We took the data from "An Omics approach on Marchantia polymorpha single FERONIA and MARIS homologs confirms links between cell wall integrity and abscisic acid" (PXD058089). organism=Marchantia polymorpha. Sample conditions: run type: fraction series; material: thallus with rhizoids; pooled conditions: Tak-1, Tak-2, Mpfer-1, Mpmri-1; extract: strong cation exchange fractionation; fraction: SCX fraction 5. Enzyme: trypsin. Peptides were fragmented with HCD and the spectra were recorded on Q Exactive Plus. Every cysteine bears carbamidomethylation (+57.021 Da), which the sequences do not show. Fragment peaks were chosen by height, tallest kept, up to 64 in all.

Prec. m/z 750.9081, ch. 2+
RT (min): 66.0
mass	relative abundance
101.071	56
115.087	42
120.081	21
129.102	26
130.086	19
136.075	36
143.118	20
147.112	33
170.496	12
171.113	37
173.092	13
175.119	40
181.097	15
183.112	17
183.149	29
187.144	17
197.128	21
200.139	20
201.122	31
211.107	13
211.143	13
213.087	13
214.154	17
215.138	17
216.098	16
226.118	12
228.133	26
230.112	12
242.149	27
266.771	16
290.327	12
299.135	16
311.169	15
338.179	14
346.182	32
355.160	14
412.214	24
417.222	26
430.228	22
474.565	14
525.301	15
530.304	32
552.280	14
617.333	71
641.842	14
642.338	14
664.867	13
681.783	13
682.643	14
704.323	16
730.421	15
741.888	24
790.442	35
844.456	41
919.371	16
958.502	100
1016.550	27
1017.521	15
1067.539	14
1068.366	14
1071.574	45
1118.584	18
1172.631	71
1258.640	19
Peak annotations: imm. Q at 101.071 | y1 at 175.119 | b2-H2O at 183.112 | int TL-CO at 187.144 | int TL-H2O at 197.128 | int LN-CO at 200.139 | b2 at 201.122 | int TL at 215.138 | int SQ at 216.098 | int LN at 228.133 | int QT at 230.112 | int LAG at 242.149 | b3-H2O at 311.169 | y3 at 346.182 | b4-H2O at 412.214 | y4 at 417.222 | b4 at 430.228 | b5-H2O at 525.301 | y5 at 530.304 | y6 at 617.333 | y12-H2O 2+ at 641.842 | y12-NH3 2+ at 642.338 | y7 at 730.421 | y8 at 844.456 | y9 at 958.502 | y10 at 1071.574 | y11 at 1172.631
Possible identities:
#1 LSQTLNNLSLAGNR - 99%
Mods: none | Molecular formula: C62H109N21O22 | Calculated monoisotopic mass: 1499.8056 Da | Share of listed intensity explained: 54% | Bond coverage: 11 of 13 | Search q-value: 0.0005